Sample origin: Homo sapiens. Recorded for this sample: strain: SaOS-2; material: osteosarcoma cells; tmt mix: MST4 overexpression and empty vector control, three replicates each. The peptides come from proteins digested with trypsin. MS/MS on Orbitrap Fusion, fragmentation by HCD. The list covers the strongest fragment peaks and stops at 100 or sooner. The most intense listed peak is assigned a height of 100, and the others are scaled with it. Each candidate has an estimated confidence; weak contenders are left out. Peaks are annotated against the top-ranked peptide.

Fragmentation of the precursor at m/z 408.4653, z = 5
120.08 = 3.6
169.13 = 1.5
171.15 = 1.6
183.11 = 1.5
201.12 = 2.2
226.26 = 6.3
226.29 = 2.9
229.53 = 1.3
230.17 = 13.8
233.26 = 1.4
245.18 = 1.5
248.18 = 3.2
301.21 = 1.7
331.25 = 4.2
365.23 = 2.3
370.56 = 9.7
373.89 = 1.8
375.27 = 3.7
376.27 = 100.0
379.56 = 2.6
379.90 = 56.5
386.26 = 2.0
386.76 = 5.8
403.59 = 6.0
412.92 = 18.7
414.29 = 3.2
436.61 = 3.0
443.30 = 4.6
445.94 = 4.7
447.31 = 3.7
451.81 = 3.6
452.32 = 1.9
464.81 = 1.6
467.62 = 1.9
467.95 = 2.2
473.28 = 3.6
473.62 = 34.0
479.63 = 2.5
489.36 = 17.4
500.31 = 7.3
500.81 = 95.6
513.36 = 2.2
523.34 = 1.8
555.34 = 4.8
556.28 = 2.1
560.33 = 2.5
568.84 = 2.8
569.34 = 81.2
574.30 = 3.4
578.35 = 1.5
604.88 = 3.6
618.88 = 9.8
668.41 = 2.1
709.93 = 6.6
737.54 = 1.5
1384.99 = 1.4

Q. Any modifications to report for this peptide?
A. Yes, it bears a TMT 6/10/11-plex tag on the N-terminus, a TMT 6/10/11-plex tag on K3 and a TMT 6/10/11-plex tag on K12.

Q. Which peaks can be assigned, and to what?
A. 376.27 y(1) +K[TMT6plex] | 489.36 y(2) +I | 245.18 y(2)^2 | 301.21 b(1) +[TMT6plex]-A | 386.76 b(3)^2 +NK[TMT6plex] | 443.30 b(4)^2 +L | 500.81 b(5)^2 +D | 569.34 b(6)^2 +H | 379.90 b(6)^3 | 618.88 b(7)^2 +V | 412.92 b(7)^3 | 668.41 b(8)^2 +V | 445.94 b(8)^3 | 479.63 b(9)^3 +T | 568.84 y(8)-17^2 | 560.33 b(6)-18^2 | 709.93 b(9)-18^2 | 230.17 tag ion

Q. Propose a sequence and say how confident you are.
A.
- [TMT6plex]-ANK[TMT6plex]LDHVVTIIK[TMT6plex] | 99%

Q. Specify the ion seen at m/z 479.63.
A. m/z 479.63 is due to b(9)^3, that is, the first 9 residues (ANKLDHVVT), charge 3+.